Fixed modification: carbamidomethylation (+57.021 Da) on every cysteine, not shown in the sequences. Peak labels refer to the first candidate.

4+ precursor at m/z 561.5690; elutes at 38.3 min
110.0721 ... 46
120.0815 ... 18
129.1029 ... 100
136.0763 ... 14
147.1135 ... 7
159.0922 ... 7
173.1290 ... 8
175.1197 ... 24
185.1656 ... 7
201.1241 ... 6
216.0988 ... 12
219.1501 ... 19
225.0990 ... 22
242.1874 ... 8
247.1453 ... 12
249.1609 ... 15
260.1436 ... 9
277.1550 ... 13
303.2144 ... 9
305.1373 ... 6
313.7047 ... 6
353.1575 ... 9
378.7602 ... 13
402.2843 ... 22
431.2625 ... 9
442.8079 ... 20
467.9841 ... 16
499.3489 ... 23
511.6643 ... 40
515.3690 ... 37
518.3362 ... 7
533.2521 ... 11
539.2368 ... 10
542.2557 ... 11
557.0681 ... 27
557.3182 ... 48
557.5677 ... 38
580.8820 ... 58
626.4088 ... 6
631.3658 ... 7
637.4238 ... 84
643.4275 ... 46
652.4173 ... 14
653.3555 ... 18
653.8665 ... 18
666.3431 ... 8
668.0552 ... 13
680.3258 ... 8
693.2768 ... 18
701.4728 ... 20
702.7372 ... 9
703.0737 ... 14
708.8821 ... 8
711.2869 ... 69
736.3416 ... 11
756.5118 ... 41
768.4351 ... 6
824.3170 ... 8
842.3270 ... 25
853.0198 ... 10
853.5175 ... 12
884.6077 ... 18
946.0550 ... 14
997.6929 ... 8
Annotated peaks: 110.07: immonium H, 136.08: immonium Y, 159.09: immonium W, 175.12: y1, 216.10: int SQ, 225.10: b2, 242.19: int KL, 249.16: int LY-CO, 260.14: int MK, 277.16: int LY, 303.21: y2, 313.70: y5-NH3 2+, 353.16: b3, 378.76: y6 2+, 402.28: y3, 442.81: y7 2+, 467.98: y11 3+, 499.35: y8 2+, 511.66: y12 3+, 515.37: y4, 518.34: int KLYL, 533.25: b9-H2O 2+, 539.24: b4, 542.26: b9 2+, 557.07: prec-H2O 4+, 557.32: prec-NH3 4+, 557.57: prec-NH3 4+ isotope, 580.88: y9 2+, 637.42: y10 2+, 643.43: y5, 680.33: b11 2+, 693.28: b6-H2O, 701.47: y11 2+, 702.74: y17 3+, 703.07: y17 3+ isotope, 711.29: b6, 756.51: y6, 824.32: b7-H2O, 842.33: b7, 853.02: y14 2+, 853.52: y14 2+ isotope, 884.61: y7, 946.06: y15 2+, 997.69: y8
Candidate peptides:
- HSQWGDMKLYLKLQIVKR 0.99
PTMs: none | Theoretical neutral mass: 2242.2409 Da | Share of listed intensity explained: 76% | Bonds covered: 16 of 17 | Taxon: Homo sapiens | Measured neutral mass: 2242.247 Da | Order not shown by the fragments: G5-D6

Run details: The sample material stems from Homo sapiens. MS/MS fragmentation: HCD.